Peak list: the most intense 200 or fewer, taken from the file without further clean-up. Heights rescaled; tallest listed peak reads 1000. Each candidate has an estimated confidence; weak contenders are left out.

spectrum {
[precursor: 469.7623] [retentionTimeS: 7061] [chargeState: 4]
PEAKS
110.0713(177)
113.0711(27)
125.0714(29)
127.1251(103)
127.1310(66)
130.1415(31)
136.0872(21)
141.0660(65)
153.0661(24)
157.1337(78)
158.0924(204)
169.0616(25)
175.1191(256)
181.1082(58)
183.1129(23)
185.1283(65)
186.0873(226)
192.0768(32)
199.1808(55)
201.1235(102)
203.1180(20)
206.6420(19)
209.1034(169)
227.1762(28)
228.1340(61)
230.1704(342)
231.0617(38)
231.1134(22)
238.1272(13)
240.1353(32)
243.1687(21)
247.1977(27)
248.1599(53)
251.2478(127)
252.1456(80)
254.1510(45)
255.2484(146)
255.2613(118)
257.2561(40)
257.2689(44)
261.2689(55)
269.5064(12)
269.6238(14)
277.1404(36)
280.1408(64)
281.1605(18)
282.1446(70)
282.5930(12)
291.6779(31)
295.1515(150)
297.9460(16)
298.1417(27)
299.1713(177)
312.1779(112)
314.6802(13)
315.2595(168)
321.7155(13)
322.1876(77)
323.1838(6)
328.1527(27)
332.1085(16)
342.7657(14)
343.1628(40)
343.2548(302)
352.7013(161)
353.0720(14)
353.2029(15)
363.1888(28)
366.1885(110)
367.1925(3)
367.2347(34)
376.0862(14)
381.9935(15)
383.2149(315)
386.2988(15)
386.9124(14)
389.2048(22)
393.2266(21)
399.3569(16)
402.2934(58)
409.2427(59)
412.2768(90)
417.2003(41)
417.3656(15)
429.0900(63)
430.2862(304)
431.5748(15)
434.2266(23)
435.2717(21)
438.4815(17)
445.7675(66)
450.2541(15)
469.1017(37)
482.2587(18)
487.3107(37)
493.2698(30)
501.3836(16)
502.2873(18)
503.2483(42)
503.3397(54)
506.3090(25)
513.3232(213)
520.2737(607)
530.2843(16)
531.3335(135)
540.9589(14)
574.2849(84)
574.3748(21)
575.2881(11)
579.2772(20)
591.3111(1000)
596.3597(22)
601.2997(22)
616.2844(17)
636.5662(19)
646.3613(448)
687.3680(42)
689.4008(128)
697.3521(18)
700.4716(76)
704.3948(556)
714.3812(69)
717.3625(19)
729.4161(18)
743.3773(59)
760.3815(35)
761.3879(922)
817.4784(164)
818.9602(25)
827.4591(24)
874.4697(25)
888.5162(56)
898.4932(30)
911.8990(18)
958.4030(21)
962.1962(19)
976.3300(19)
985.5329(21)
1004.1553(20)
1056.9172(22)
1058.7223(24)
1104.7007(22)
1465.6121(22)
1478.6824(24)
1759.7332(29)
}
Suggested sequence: (+229.16)-LSTDDLNALIAHAHR, 0.99
Formula: C78[13C]4H135N24[15N]O25
Mass error: +1.9 ppm
Matched intensity: 75%
Bonds covered: 14 of 14
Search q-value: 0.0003
Organism: Cyprinodon variegatus
Residues whose order the peaks leave open: none
Fragment ions: 110.0713 = H immonium | 127.1251 = tag reporter | 127.1310 = tag reporter | 130.1415 = tag reporter | 157.1337 = int. AL-CO | 158.0924 = y1-NH3 | 175.1191 = y1 | 181.1082 = int. AH-CO | 185.1283 = int. AL | 186.0873 = int. NA | 199.1808 = int. LI-CO | 209.1034 = int. AH | 227.1762 = int. LI | 228.1340 = int. LN | 230.1704 = intact tag | 231.0617 = int. DD | 280.1408 = int. AHA | 295.1515 = y2-NH3 | 299.1713 = int. LNA | 312.1779 = y2 | 315.2595 = a1 | 322.1876 = int. IAH | 332.1085 = int. TDD | 343.1628 = int. DLN | 343.2548 = b1 | 352.7013 = y6^2 | 353.2029 = y6^2 13C | 366.1885 = y3-NH3 | 367.1925 = y3-NH3 13C | 383.2149 = y3 | 393.2266 = int. IAHA | 402.2934 = a2 | 409.2427 = y7^2 | 412.2768 = b2-H2O | 417.2003 = int. AHAH | 430.2862 = b2 | 435.2717 = int. LIAH | 493.2698 = y9-NH3^2 | 503.2483 = y4-NH3 | 503.3397 = a3 | 513.3232 = b3-H2O | 520.2737 = y4 | 531.3335 = b3 | 574.2849 = y5-NH3 | 575.2881 = y5-NH3 13C | 591.3111 = y5 | 646.3613 = b4 | 687.3680 = y6-NH3 | 704.3948 = y6 | 743.3773 = b5-H2O | 761.3879 = b5 | 817.4784 = y7 | 874.4697 = b6 | 888.5162 = y8 | 985.5329 = y9-NH3

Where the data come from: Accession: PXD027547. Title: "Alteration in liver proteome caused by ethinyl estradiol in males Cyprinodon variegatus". Source species: Cyprinodon variegatus. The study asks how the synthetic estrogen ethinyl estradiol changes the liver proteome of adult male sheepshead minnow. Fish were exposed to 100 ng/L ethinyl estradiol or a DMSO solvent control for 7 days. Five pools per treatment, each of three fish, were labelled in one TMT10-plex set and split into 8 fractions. Recorded for this sample: run type: fraction series; material: liver; sex: male; TMT mix: 5 ethinyl estradiol 100 ng/L pools and 5 solvent control (DMSO) pools; time: 7 days exposure. Protease used: trypsin. The peptides were measured on LTQ Orbitrap Elite.